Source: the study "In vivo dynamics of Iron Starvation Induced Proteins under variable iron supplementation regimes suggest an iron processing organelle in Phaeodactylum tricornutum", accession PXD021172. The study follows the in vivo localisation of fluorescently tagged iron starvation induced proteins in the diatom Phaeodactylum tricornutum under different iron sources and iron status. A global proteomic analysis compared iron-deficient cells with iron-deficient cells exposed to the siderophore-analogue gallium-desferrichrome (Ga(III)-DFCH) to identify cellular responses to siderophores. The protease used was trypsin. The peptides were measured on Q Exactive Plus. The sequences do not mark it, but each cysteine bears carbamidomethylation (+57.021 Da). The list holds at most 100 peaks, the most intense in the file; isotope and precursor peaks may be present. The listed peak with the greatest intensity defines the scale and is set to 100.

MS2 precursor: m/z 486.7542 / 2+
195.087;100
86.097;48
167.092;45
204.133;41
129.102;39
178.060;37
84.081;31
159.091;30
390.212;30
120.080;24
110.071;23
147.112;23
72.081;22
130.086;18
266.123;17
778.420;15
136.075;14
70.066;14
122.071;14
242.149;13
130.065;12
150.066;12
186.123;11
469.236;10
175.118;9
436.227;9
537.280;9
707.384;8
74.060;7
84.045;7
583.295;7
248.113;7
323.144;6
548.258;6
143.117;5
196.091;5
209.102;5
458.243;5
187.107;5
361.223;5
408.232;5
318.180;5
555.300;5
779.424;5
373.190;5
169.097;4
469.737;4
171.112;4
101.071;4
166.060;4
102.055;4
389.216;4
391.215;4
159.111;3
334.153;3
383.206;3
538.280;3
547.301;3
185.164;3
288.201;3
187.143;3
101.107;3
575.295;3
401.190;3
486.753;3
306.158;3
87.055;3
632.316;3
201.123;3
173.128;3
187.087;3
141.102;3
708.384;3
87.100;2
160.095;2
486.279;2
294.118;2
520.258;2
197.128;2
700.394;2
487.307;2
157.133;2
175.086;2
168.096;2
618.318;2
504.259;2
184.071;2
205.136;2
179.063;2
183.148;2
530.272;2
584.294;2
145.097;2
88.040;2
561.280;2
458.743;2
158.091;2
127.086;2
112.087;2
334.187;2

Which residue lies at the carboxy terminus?
Lysine (K).

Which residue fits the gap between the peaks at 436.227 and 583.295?
Measured gap 147.068 versus residue mass 147.068: a match to phenylalanine (F).

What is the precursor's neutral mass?
First m/z − 1.00728, then × 2: 971.494 Da.

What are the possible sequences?
GHAGLFWGK
Probability correct: 0.99
Other contenders: nothing close

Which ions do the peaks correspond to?
mz,ion
147.112,y1
204.133,y2
390.212,y3
537.280,y4
707.384,y6
778.420,y7
458.243,y8²⁺
195.087,b2
266.123,b3
323.144,b4
436.227,b5
583.295,b6
129.102,y1-H2O
130.086,y1-NH3
186.123,y2-H2O
187.107,y2-NH3
520.258,y4-NH3
248.113,b3-H2O
167.092,a2
408.232,a5
555.300,a6
486.753,prec²⁺
143.117,internal GL-CO
171.112,internal GL
209.102,internal HA
242.149,internal AGL
306.158,internal FW-CO
318.180,internal GLF
334.153,internal FW
389.216,internal AGLF
504.259,internal GLFW
84.081,immonium K-NH3
86.097,immonium L/I
101.107,immonium K
110.071,immonium H
120.080,immonium F
159.091,immonium W
87.100,immonium L/I M+1
160.095,immonium W M+1
168.096,a2 M+1
196.091,b2 M+1
205.136,y2 M+1
391.215,y3 M+1
458.743,y8²⁺ M+1
538.280,y4 M+1
584.294,b6 M+1
708.384,y6 M+1
779.424,y7 M+1

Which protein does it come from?
Nitrate/nitrite transporter (PTTT1_LOCUS48196, A0A8J9X9F9), residues 434 to 442.